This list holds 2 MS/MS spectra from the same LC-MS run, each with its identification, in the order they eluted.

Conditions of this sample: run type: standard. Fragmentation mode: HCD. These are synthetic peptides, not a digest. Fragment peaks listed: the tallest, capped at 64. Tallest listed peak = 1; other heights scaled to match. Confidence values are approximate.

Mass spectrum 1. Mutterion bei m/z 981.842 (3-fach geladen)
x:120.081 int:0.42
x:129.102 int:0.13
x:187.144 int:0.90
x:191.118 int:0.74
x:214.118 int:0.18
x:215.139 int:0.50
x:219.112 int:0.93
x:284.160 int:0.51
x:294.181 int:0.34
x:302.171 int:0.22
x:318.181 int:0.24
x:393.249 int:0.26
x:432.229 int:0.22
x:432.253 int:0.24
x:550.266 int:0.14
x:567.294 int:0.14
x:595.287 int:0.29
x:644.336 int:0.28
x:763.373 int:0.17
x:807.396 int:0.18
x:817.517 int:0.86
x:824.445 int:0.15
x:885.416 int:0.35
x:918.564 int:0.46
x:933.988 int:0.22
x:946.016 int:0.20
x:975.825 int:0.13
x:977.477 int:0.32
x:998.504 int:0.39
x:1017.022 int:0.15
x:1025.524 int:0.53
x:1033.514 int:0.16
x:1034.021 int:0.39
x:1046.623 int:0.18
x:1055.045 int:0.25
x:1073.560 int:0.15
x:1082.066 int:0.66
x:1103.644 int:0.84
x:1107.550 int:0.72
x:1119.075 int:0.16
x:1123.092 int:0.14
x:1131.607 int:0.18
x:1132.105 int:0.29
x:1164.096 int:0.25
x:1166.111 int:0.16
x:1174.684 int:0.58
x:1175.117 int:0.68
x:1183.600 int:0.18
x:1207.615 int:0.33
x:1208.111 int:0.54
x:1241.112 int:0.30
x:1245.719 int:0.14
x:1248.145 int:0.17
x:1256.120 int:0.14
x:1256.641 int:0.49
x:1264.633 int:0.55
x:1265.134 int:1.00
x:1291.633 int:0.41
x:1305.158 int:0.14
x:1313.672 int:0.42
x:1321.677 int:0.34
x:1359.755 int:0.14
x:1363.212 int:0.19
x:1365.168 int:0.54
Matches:
  AFVNYSVLC(cam)LEC(cam)KNAAGQTPLTIVFK (secure)
Peak identities:
294.18 → y2 +FK
393.25 → y3 +V
817.52 → y7
918.56 → y8 +T
1046.62 → y9 +Q
1103.64 → y10 +G
1174.68 → y11 +A
1245.72 → y12 +A
1359.76 → y13 +N
824.45 → y15^2 +C(cam)K
1025.52 → y18^2 +C(cam)LE
1082.07 → y19^2 +L
1131.61 → y20^2 +V
1175.12 → y21^2 +S
1256.64 → y22^2 +Y
1313.67 → y23^2 +N
1363.21 → y24^2 +V
219.11 → b2 +AF
318.18 → b3 +V
595.29 → b5 +NY
885.42 → b15^2
129.10 → y1-18
1073.56 → y19-17^2
1123.09 → y20-17^2
1166.11 → y21-18^2
1248.15 → y22-17^2
1305.16 → y23-17^2
763.37 → b7-18
191.12 → a2
567.29 → a5
187.14 → internal LT-28
214.12 → internal VN
215.14 → internal LT
120.08 → immonium F
1132.11 → y20^2 isotope

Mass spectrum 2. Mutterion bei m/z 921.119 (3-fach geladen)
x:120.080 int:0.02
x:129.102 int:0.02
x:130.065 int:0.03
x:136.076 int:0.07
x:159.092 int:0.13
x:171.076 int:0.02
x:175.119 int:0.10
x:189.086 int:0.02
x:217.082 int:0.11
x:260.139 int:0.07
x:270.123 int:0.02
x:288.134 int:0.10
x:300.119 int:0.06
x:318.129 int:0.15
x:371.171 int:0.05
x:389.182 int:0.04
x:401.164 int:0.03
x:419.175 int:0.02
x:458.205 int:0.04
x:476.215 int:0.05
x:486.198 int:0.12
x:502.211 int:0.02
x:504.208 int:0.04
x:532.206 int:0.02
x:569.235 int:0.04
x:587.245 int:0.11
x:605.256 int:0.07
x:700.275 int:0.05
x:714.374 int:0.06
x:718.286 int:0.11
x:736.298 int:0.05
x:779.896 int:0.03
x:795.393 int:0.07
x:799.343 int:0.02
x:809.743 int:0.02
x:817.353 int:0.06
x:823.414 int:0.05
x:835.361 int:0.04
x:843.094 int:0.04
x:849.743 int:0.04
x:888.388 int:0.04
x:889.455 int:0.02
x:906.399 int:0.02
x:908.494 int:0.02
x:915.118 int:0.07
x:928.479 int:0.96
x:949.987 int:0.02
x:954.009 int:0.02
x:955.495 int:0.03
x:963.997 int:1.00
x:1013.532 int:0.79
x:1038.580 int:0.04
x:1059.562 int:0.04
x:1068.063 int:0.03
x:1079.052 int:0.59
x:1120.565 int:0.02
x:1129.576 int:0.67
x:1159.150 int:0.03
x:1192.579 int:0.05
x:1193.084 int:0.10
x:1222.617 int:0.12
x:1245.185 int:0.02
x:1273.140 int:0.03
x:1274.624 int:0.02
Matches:
  TDTWTMVAPLSMPRDAVGVC(cam)LLGDR (secure)
Peak identities:
175.12 → y1 +R
889.46 → y8
1059.56 → y10 +AV
714.37 → y13^2 +PRD
779.90 → y14^2 +M
823.41 → y15^2 +S
928.48 → y17^2 +PL
964.00 → y18^2 +A
1013.53 → y19^2 +V
1079.05 → y20^2 +M
1129.58 → y21^2 +T
1222.62 → y22^2 +W
1273.14 → y23^2 +T
217.08 → b2 +TD
318.13 → b3 +T
504.21 → b4 +W
605.26 → b5 +T
736.30 → b6 +M
835.36 → b7 +V
906.40 → b8 +A
1120.57 → y21-18^2
300.12 → b3-18
486.20 → b4-18
587.25 → b5-18
718.29 → b6-18
817.35 → b7-18
888.39 → b8-18
189.09 → a2
476.22 → a4
915.12 → precursor-18^3
260.14 → internal TW-28
270.12 → internal TW-18
288.13 → internal TW
371.17 → internal TWT-18
389.18 → internal TWT
401.16 → internal WTM-18
419.18 → internal WTM
159.09 → immonium W